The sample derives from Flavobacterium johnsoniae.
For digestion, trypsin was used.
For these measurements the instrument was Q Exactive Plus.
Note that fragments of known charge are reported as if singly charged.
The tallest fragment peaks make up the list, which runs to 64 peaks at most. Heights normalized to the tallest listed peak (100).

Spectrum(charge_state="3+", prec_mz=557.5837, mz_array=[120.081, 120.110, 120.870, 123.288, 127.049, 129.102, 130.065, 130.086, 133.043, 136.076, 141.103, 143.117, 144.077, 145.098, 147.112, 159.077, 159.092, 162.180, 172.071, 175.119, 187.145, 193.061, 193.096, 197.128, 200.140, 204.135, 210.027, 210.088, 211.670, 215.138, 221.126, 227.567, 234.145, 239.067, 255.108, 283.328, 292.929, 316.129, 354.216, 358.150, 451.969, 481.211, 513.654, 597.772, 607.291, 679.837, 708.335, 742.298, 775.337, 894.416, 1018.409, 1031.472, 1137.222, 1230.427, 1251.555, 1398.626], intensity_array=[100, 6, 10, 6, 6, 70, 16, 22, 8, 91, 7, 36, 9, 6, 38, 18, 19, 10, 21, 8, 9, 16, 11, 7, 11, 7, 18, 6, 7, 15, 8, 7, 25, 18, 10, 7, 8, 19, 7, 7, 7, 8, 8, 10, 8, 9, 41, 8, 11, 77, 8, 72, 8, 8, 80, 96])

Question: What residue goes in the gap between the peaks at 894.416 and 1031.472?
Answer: Taking the difference yields 137.056, in agreement with histidine (H), residue mass 137.059.

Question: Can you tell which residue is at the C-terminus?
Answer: K, that is, lysine.

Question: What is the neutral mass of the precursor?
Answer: The value is 1669.729 Da, the product of (m/z − 1.00728) and 3.

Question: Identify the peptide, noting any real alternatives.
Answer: NGTFGYHWTNC(cam)VSK
Conf.: 0.99

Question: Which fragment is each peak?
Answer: {"120.08": "immonium F", "1398.63": "y11", "136.08": "immonium Y", "1251.56": "y10", "894.42": "y7", "1031.47": "y8", "129.10": "y1-H2O", "708.34": "y6", "147.11": "y1", "234.15": "y2", "130.09": "y1-NH3", "172.07": "b2", "159.09": "immonium W", "159.08": "internal GT", "255.11": "b3-H2O", "597.77": "y9++", "144.08": "a2", "133.04": "immonium C(cam)", "607.29": "y5", "358.15": "internal GYH"}

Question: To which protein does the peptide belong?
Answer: Peptidase family M1 (SAMN05444388_110119, A0A1M5SSK7), residues 489 to 502.

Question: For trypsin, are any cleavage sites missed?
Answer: Zero missed sites.